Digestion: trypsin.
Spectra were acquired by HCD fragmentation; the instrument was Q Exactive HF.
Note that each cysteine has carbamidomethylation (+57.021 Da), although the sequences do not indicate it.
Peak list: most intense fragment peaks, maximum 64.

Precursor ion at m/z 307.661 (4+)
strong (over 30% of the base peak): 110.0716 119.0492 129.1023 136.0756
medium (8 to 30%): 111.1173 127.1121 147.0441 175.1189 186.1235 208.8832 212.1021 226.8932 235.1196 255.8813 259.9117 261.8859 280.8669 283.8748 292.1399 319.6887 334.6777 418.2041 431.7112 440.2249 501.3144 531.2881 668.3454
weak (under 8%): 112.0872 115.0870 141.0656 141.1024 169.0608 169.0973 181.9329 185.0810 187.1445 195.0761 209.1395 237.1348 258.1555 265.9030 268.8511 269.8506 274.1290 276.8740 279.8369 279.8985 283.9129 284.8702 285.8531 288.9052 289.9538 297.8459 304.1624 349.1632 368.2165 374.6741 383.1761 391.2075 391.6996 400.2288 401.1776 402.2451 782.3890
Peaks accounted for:
- H immonium, 110.0716
- R-NH3 immonium, 112.0872
- Y immonium, 136.0756
- y1, 175.1189
- y2, 304.1624
- y5++, 334.6777
- internal PNH, 349.1632
- y6++, 391.6996
- y3-NH3, 401.1776
- y3, 418.2041
- y7-NH3++, 431.7112
- y7++, 440.2249
- y4, 531.2881
- y5, 668.3454
- y6, 782.3890
Hits: {"YGKPNHLNER": "99%"}
Mods: none; Elemental formula: C53H82N18O16; Calculated monoisotopic mass: 1226.6156 Da; Explained intensity: 37%; Measured neutral mass: 1226.615 Da